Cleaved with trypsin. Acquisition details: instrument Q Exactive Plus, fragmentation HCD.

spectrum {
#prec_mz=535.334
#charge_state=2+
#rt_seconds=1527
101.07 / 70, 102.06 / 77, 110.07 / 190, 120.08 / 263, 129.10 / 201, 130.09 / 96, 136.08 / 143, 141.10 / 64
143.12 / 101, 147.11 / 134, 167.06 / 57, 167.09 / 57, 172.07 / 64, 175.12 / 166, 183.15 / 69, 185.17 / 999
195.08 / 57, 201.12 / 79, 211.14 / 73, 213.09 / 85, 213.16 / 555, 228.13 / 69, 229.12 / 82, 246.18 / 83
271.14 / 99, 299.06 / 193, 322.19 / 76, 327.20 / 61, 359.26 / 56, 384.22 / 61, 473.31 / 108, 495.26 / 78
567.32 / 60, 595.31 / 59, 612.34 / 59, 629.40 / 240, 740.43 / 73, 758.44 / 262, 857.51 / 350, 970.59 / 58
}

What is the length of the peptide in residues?
The peptide is 10 residues long.

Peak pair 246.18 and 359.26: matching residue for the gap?
Difference 113.08, in line with leucine or isoleucine (L/I) (residue mass 113.08).

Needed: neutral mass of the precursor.
1068.653 Da; that is (m/z − 1.00728) times 2.

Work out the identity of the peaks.
- 147.11: y1
- 246.18: y2
- 359.26: y3
- 473.31: y4
- 629.40: y6
- 758.44: y7
- 857.51: y8
- 970.59: y9
- 213.16: b2
- 129.10: y1-H2O
- 130.09: y1-NH3
- 740.43: y7-H2O
- 185.17: a2
- 201.12: int(VE-CO)
- 228.13: int(NL)
- 229.12: int(VE)
- 271.14: int(GVN)
- 327.20: int(VNL)
- 384.22: int(GVNL)
- 102.06: imm(E)

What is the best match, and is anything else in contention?
VLVEGVNLVK (confidence 0.99)

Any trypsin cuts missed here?
None.